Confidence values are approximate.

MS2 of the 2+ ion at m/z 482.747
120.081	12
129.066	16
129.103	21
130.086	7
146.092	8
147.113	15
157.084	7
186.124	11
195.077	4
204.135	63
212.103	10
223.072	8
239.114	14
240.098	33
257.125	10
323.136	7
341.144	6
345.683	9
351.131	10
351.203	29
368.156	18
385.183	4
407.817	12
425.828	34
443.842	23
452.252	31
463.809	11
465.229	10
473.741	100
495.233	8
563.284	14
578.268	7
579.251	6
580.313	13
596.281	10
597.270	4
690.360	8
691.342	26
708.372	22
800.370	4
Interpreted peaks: 120.081 = imm F, 129.103 = y1-H2O, 130.086 = y1-NH3, 147.113 = y1, 186.124 = y2-H2O, 204.135 = y2, 239.114 = b2-H2O, 240.098 = b2-NH3, 257.125 = b2, 345.683 = y6-H2O++, 351.203 = y3, 368.156 = b3-NH3, 385.183 = b3, 452.252 = y4, 473.741 = p-H2O++, 495.233 = b4-H2O, 563.284 = y5-NH3, 580.313 = y5, 596.281 = b5-H2O, 597.270 = b5-NH3, 690.360 = y6-H2O, 691.342 = y6-NH3, 708.372 = y6, 800.370 = b7-H2O
Top candidate: QQQQTFGK, high, 99%
PTMs: none
Molecular formula: C41H65N13O14
Calculated monoisotopic mass: 963.4774 Da
Explained intensity: 73%
Protein: Docking protein 2 (DOK2, O60496)
Protein positions: 14-21
Species: Homo sapiens
Measured neutral mass: 963.479 Da

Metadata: Species: Homo sapiens. Which fragmentation method? HCD.